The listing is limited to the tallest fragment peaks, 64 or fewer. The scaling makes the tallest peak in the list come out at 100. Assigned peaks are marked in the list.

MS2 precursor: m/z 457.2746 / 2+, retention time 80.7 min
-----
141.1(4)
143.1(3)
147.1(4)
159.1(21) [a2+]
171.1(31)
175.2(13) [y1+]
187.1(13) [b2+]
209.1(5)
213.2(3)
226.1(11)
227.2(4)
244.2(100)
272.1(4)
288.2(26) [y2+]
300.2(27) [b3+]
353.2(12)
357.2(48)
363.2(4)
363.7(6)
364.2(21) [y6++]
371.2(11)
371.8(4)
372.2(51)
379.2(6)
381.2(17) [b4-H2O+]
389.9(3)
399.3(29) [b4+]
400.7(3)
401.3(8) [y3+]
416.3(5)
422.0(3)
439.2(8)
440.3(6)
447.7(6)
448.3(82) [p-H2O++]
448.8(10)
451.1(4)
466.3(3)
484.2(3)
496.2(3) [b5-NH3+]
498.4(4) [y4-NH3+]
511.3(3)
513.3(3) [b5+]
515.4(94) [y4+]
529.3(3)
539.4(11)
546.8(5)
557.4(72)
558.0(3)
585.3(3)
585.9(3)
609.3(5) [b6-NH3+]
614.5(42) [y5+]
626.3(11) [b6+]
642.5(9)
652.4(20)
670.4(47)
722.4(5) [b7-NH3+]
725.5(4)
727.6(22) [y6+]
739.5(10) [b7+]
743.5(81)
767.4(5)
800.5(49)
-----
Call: ADLVNILR
Conf.: 99%
Theoretical neutral mass: 912.5393 Da
Cleavages seen: 6 of 7
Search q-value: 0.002
Protein: Isopentenyl-diphosphate delta-isomerase (AB1Y20_008663, A0AB34IUI3)
Position in protein: 37-44
Observed mass: 912.535 Da

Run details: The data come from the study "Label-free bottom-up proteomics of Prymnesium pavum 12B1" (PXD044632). organism=Prymnesium parvum. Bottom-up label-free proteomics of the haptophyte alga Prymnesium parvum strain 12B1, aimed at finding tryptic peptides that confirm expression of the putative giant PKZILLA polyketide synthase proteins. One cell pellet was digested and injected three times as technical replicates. Conditions of this sample: strain: 12B1; material: lyophilized cell pellet; extract: tryptic peptides (urea/SDS lysate). Protease for the digest: trypsin. The measurements used Orbitrap Fusion as the mass spectrometer and CID for fragmentation. Expect fragment mass errors of up to 0.5 m/z.